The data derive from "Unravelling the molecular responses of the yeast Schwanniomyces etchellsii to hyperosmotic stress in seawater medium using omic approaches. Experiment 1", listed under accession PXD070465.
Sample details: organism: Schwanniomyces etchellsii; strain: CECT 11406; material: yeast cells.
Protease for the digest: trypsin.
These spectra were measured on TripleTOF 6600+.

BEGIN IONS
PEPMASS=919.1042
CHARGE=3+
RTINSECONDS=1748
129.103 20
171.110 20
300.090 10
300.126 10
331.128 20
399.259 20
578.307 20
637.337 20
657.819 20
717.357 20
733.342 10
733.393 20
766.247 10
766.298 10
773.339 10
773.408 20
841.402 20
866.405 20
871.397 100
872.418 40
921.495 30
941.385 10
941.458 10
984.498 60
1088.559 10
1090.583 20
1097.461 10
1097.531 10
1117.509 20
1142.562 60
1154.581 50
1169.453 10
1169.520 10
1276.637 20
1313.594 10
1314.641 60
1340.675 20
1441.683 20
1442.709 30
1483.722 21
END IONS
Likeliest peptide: FGGLRDGYYINGQC(+57.02)GIIM(+15.99)FDVTSR, 90%
PTMs: carbamidomethylation on C14 and oxidation on M18; Chemical formula: C121H183N33O37S2; Explained intensity: 44%; Neutral mass: 2754.291 Da
Marked peaks: y11^2 at 657.82, b8 at 866.41, y7 at 871.40, y8 at 984.50, y10-64 at 1090.58, b10 at 1142.56, y10 at 1154.58, y11 at 1314.64, b13 at 1441.68